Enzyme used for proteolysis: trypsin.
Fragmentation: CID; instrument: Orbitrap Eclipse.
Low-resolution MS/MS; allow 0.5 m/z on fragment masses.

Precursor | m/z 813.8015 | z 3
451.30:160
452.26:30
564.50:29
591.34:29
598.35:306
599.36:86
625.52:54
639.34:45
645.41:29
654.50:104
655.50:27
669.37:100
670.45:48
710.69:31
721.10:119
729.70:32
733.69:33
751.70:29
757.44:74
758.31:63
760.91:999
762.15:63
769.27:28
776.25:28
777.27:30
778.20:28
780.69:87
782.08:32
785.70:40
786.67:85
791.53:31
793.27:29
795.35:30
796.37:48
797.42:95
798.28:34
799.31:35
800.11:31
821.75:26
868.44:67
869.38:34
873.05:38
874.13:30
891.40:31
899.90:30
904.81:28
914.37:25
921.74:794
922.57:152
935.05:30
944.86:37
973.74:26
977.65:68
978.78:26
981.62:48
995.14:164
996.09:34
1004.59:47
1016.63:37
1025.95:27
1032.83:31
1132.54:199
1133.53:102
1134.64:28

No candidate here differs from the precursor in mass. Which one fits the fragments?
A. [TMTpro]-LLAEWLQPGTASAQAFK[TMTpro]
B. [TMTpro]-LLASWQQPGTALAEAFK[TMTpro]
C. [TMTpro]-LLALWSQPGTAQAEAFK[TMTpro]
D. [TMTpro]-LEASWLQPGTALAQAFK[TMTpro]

Answer: D

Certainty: near certain, 99%
Interpreted peaks:
mz,ion
921.74,b15++
598.35,y2
1132.54,b7
995.14,b16++
451.30,y1
721.10,b11-H2O++
654.50,y10++
1133.53,b7 isotope
669.37,y3
797.42,y4
599.36,y2 isotope
786.67,b12++
868.44,y5
981.62,y6
670.45,y3 isotope
1004.59,b6
798.28,y4 isotope
869.38,y5 isotope
891.40,b5
452.26,y1 isotope